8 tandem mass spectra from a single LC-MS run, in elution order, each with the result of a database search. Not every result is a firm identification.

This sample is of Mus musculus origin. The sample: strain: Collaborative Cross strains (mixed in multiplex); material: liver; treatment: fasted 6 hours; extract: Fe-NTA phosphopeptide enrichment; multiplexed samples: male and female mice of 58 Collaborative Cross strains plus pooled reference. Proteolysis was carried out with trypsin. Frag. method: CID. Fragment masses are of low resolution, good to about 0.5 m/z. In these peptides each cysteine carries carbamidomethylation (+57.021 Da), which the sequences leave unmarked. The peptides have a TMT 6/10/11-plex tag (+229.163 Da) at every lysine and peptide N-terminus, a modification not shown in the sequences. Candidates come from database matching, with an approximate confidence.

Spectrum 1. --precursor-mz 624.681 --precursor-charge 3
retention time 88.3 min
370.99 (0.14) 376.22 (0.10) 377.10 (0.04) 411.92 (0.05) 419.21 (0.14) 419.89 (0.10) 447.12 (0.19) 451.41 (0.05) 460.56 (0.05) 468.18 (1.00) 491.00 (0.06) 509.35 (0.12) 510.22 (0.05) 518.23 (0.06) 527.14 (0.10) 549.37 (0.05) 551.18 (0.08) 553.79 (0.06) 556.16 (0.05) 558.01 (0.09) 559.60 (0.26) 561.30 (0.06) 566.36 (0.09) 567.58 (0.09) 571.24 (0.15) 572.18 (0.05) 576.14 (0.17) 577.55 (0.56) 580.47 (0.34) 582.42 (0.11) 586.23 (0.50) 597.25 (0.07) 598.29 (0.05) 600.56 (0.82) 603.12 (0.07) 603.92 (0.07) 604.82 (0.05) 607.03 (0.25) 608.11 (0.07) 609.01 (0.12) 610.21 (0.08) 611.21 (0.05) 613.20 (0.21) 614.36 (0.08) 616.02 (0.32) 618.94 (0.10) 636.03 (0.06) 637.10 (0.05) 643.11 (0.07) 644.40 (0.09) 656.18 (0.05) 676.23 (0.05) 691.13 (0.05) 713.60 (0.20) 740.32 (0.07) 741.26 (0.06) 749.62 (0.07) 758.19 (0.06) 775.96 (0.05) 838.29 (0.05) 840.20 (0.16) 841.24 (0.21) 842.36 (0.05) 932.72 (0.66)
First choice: DPLTTT(+79.97)PPPPVAK, probability 85% / DPLTT(+79.97)TPPPPVAK, probability 10%
Localization is not certain.
Intensity explained: 23% | Cleavages seen: 6 of 12
Fragment assignments (top candidate): y7²⁺ 468.18, b11²⁺ 713.60, y2 447.12, y5²⁺ 370.99, y6²⁺ 419.21, b7-H2O²⁺ or y8-H3PO4²⁺ 509.35, y9²⁺ 609.01, precursor-H2O³⁺ 618.94, y1 376.22, b9-H3PO4²⁺ 566.36

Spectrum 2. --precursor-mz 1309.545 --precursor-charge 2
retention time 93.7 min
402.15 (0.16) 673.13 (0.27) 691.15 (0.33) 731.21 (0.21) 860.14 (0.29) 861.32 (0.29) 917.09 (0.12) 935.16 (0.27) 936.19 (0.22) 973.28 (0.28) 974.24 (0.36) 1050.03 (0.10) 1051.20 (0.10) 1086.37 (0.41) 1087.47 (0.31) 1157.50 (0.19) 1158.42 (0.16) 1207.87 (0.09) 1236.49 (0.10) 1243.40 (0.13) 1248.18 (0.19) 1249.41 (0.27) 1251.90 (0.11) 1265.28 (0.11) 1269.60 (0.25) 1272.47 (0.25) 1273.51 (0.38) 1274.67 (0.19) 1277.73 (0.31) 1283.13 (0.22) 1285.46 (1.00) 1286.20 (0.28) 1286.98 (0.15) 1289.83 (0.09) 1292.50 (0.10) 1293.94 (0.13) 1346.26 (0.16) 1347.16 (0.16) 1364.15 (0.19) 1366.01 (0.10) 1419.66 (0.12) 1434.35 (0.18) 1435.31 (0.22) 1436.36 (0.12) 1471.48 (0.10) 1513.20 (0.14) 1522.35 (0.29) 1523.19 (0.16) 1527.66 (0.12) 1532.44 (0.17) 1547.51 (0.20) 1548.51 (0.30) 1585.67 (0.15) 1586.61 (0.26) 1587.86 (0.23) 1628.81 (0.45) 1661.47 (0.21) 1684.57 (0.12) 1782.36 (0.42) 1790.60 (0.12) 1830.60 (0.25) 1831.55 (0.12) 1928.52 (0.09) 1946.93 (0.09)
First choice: GDSIEEILADS(+79.97)EDEDEEEER, probability 99%
Intensity explained: 33% | Cleavages seen: 9 of 19 | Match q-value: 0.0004
Fragment assignments: b8 1086.37, y5 691.15, b8 isotope 1087.47, b6 860.14, b7 973.28, y5-H2O 673.13, y7 935.16, b10 1272.47, b5 731.21, y13-H3PO4 1547.51, b9 1157.50, y10-H3PO4 1248.18, y12-H3PO4 1434.35, y12 1532.44, b2 402.15, y10 1346.26, y10 isotope 1347.16, b9 isotope 1158.42, b13-H3PO4 1585.67, y7-H2O 917.09

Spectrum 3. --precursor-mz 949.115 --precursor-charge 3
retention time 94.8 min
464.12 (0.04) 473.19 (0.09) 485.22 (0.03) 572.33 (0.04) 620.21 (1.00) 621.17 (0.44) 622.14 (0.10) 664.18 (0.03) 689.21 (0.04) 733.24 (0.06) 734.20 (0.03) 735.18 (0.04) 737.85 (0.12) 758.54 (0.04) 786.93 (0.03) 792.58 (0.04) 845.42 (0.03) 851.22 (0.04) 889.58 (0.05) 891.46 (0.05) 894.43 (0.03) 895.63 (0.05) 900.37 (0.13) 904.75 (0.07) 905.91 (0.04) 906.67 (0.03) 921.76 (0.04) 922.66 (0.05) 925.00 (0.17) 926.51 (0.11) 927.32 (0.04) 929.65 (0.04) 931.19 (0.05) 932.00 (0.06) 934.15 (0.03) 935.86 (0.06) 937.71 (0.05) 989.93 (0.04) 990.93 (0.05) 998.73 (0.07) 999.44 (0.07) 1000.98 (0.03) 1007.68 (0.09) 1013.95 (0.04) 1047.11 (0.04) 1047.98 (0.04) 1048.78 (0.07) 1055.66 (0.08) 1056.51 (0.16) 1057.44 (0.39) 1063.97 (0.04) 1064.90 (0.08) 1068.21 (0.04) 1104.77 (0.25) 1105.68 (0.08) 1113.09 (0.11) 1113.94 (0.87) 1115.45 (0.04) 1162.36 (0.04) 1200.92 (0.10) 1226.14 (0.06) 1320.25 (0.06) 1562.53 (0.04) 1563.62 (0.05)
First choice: LAASYSSDSENQGSYS(+79.97)GVIPPPPGR, probability 35% / LAASYS(+79.97)SDSENQGSYSGVIPPPPGR, probability 20% / LAASYSS(+79.97)DSENQGSYSGVIPPPPGR, probability 10% / LAASYSSDSENQGS(+79.97)YSGVIPPPPGR, probability 10%
Localization is not certain.
Fragment assignments (top candidate): y6 620.21, b19²⁺ 1113.94, y6 isotope 621.17, b18²⁺ 1057.44, y10 1056.51, b20-H3PO4²⁺ 1113.09, b17²⁺ or b18-H3PO4²⁺ 1007.68, b19-H3PO4²⁺ 1064.90, b7-H2O 891.46, y9 889.58, b4 572.33, b5 735.18, b3 485.22

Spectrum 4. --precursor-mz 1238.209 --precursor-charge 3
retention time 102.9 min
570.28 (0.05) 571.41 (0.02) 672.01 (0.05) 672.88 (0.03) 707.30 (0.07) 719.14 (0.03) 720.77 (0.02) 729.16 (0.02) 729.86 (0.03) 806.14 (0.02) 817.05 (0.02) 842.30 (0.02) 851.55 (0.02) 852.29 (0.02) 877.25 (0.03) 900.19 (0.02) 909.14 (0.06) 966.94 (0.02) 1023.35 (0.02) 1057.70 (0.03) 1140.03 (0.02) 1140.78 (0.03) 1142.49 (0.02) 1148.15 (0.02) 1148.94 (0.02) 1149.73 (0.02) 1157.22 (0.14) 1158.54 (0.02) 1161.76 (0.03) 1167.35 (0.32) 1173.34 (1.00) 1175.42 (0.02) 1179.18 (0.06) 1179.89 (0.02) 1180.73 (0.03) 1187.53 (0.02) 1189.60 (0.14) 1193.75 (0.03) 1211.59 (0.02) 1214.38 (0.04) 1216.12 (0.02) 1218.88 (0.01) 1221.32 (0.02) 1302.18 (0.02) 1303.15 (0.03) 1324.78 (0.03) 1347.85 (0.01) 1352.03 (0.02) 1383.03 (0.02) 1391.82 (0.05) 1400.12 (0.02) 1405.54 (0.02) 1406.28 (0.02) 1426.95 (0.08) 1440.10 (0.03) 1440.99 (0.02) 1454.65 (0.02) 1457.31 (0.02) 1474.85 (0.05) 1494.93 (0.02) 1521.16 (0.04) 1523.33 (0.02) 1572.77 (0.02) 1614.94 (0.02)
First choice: GTFS(+79.97)DQELDAQS(+79.97)LDDEDDSLQHAVHPALNR, probability 60% / GT(+79.97)FSDQELDAQS(+79.97)LDDEDDSLQHAVHPALNR, probability 30%
Localization is not certain.
Fragment assignments (top candidate): y21-H3PO4²⁺ 1157.22, y6 707.30, y16²⁺ 909.14, y12²⁺ 672.01, y5 570.28, y12-H2O 1324.78, b5-H3PO4 719.14, y8 877.25, y19-H3PO4²⁺ 1057.70, b8 1187.53, y15²⁺ 851.55, b25-H3PO4²⁺ 1523.33, y5 isotope 571.41

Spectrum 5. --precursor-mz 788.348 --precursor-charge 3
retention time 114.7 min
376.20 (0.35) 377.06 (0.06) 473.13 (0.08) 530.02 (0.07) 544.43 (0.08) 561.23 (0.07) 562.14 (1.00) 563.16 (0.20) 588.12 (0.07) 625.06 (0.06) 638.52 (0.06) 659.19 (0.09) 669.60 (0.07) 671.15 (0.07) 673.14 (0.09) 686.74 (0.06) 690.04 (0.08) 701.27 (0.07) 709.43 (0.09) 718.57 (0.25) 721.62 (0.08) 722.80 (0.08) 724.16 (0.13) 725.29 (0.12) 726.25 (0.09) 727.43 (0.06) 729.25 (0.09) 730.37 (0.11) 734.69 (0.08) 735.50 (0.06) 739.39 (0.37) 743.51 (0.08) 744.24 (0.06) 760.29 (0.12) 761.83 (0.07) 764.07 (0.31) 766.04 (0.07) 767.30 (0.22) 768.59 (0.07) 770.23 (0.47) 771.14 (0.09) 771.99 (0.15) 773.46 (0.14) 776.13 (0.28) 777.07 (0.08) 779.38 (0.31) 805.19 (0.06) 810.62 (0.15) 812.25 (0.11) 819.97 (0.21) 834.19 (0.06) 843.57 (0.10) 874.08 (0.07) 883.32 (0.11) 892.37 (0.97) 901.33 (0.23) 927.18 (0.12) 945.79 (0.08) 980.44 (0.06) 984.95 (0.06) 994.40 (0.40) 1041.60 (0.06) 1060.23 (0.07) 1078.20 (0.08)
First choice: SS(+79.97)SFSSWDDGADSYWK, probability 35% / SSSFS(+79.97)SWDDGADSYWK, probability 25% / S(+79.97)SSFSSWDDGADSYWK, probability 20% / SSS(+79.97)FSSWDDGADSYWK, probability 15%
Localization is not certain.
Fragment assignments (top candidate): y2 562.14, b6 or b14-H2O²⁺ 892.37, b15²⁺ 994.40, y1 376.20, b12²⁺ 776.13, b11²⁺ 718.57, b14²⁺ 901.33, b12-H2O²⁺ 767.30, b13²⁺ 819.97, y2 isotope 563.16, y5 927.18, y4 812.25, b3-H3PO4 473.13, b7 1078.20, b7-H2O 1060.23, b5 805.19, y1 isotope 377.06

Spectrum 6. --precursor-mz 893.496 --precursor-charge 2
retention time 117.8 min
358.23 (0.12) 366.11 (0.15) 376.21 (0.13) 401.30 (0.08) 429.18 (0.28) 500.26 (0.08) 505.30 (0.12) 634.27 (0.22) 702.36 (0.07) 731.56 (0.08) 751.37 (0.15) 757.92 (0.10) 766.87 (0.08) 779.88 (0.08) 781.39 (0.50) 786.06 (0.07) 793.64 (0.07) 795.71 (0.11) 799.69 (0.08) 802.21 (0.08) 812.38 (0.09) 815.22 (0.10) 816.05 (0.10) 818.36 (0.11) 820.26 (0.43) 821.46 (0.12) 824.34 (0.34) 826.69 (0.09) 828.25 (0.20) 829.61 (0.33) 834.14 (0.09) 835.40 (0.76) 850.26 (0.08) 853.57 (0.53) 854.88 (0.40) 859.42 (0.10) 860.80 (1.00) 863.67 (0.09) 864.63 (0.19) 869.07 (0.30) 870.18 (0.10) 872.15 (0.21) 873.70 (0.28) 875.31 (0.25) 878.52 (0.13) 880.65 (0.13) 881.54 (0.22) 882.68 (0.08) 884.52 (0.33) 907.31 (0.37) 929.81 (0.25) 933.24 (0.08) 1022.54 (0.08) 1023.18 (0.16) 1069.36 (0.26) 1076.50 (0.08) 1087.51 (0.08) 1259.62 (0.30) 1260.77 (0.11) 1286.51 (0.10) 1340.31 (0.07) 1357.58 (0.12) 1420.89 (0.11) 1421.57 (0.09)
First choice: AGAPGPASS(+79.97)PALLVLR, probability 95%
Intensity explained: 25% | Cleavages seen: 5 of 15
Fragment assignments: y7 781.39, b8-H2O 820.26, b9-H3PO4 907.31, precursor-H2O²⁺ 884.52, y13-H3PO4 1259.62, b3 429.18, b7 751.37, b8-H2O isotope 821.46, b2 358.23, y13 1357.58, b12 1286.51, a3 401.30, y4 500.26

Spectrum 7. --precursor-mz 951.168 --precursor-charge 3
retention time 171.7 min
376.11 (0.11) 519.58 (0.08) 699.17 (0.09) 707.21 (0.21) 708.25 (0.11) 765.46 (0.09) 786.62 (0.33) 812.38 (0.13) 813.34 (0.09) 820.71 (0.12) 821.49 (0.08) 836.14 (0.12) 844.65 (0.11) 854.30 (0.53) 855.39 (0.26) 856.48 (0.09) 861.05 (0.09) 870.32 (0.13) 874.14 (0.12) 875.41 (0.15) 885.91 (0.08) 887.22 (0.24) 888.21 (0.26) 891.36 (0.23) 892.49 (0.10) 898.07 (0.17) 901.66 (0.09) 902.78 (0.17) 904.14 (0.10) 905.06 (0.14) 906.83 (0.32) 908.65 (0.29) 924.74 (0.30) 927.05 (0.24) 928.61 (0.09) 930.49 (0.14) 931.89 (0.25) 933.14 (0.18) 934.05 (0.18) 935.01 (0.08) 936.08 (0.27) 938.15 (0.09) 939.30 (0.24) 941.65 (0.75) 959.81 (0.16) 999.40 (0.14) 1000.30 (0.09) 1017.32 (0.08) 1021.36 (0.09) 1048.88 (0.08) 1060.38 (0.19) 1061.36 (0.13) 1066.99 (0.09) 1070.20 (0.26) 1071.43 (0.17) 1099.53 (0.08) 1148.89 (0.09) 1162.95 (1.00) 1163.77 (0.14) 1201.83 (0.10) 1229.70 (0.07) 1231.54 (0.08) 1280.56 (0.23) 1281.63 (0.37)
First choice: GAEVLLEEPLPLETAGES(+79.97)PSFK, probability 90%
Intensity explained: 27% | Cleavages seen: 10 of 21 | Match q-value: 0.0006
Fragment assignments: b7 941.65, y12²⁺ 786.62, y15-H3PO4²⁺ 906.83, b10 1280.56, y14²⁺ 891.36, y4 707.21, y7 1060.38, b6 812.38, y7 isotope 1061.36, y5 874.14, y4 isotope 708.25, y1 376.11, b5 699.17, b14²⁺ 861.05, b21-H2O²⁺ 1229.70

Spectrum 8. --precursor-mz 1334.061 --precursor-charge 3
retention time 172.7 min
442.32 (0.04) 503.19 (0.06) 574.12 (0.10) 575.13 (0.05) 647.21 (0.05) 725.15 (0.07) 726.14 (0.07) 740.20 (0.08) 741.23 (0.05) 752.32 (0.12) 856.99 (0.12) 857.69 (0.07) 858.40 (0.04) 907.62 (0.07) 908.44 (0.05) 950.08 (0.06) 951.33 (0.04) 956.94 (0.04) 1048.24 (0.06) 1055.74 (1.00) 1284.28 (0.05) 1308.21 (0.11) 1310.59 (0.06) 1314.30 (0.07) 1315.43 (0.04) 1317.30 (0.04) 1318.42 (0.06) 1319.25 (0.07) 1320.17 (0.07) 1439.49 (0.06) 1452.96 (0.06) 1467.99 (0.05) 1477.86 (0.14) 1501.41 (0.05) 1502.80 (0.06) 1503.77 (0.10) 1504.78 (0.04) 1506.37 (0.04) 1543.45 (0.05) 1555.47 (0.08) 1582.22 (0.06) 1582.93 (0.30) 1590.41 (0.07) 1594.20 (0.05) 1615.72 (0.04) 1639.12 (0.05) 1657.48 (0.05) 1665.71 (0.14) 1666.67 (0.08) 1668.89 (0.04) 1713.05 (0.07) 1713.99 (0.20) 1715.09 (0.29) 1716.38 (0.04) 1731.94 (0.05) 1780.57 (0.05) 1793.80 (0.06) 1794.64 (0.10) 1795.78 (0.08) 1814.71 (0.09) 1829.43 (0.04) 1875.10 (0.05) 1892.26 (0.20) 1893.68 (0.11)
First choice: DSAAPS(+79.97)PIPASDSLSADPVVTPLPLPLKPGEPGLR, probability 65% / DSAAPSPIPAS(+79.97)DSLSADPVVTPLPLPLKPGEPGLR, probability 10% / DSAAPSPIPASDS(+79.97)LSADPVVTPLPLPLKPGEPGLR, probability 10% / DSAAPSPIPASDSLS(+79.97)ADPVVTPLPLPLKPGEPGLR, probability 5%
Localization is not certain.
Fragment assignments (top candidate): b30²⁺ 1715.09, y31²⁺ 1713.99, y30²⁺ 1665.71, y12²⁺ 752.32, y14²⁺ 856.99, b4 574.12, b6-H3PO4 740.20, y7 725.15, y15²⁺ 907.62, y14 1713.05, b8 1048.24, b3 503.19, b17-H3PO4 1793.80, y12 1502.80, y4 442.32